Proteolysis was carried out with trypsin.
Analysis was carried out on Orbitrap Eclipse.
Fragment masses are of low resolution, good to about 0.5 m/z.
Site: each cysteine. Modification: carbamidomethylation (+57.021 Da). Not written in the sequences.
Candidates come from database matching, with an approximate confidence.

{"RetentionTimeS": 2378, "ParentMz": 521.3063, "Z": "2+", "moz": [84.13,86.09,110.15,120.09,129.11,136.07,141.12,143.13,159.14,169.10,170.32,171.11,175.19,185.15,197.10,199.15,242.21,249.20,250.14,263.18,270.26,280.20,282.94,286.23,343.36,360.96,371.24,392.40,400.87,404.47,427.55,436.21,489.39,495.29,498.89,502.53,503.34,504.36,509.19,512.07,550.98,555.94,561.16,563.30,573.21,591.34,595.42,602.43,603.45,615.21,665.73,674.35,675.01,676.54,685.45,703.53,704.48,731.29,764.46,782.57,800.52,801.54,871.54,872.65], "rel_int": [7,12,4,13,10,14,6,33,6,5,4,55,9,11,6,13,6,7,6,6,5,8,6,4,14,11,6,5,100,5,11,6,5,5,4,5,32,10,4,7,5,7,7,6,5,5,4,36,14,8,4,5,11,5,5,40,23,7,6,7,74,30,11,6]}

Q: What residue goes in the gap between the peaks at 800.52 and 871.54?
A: Spacing 71.02 -> alanine (A), residue mass 71.04.

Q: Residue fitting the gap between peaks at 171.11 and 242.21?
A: Gap 71.10: alanine (A), residue mass 71.04.

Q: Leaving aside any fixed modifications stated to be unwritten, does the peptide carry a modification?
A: None to report.

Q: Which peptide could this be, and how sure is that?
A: GLAPTVSIQR
P(correct): 99%

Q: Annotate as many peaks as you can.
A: 86.09 -> imm(L/I), 143.13 -> a2+, 171.11 -> b2+, 175.19 -> y1+, 242.21 -> b3+, 286.23 -> y2-NH3+, 343.36 -> y6-H2O++, 400.87 -> y7++, 503.34 -> y4+, 504.36 -> y4+ M+1, 602.43 -> y5+, 603.45 -> y5+ M+1, 685.45 -> y6-H2O+, 703.53 -> y6+, 704.48 -> y6+ M+1, 782.57 -> y7-H2O+, 800.52 -> y7+, 801.54 -> y7+ M+1, 871.54 -> y8+, 872.65 -> y8+ M+1